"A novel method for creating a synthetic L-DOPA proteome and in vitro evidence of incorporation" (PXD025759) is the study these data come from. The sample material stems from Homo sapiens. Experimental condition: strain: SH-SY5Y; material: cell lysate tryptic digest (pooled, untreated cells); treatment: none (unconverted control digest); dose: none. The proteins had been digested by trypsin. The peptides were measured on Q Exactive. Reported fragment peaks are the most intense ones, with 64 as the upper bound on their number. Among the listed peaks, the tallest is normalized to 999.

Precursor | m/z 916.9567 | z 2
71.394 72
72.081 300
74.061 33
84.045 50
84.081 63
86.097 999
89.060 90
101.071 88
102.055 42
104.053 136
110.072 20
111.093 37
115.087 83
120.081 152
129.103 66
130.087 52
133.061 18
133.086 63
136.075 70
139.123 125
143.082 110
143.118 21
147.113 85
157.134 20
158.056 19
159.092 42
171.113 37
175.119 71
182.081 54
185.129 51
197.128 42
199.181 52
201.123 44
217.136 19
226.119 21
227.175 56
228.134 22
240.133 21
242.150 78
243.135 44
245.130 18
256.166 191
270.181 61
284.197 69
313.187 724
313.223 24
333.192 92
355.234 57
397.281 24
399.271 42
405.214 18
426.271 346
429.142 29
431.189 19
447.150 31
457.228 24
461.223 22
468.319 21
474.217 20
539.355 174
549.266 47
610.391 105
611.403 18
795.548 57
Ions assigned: 72.081 immonium V; 74.061 immonium T; 84.045 immonium E-H2O; 84.081 immonium K-NH3; 86.097 immonium L/I; 102.055 immonium E; 104.053 immonium M; 115.087 a1; 129.103 y1-H2O; 130.087 y1-NH3; 143.082 b1; 143.118 LG-CO internal; 147.113 y1; 157.134 LA-CO internal; 159.092 immonium W; 171.113 LG internal; 185.129 LA internal; 199.181 IL-CO internal; 217.136 MI-CO internal; 227.175 IL internal; 245.130 MI internal; 256.166 b2; 284.197 LGI internal; 313.187 b3; 333.192 y2; 355.234 GILA internal; 397.281 LGIL internal; 426.271 b4; 431.189 y3-NH3; 539.355 b5; 549.266 y4; 610.391 b6
Candidate sequences:
* (carb)-VLGILAMIDEGETDWK	90%
PTMs: carbamylation on the N-terminus | Chemical formula: C81H129N19O27S | Calculated monoisotopic mass: 1831.9026 Da | Error: -2.0 ppm | Source protein: Inorganic pyrophosphatase (PPA1, Q15181) | Position in protein: 140-155 | Observed mass: 1831.899 Da | Residues the ladder does not order: M7-E12, T13-D14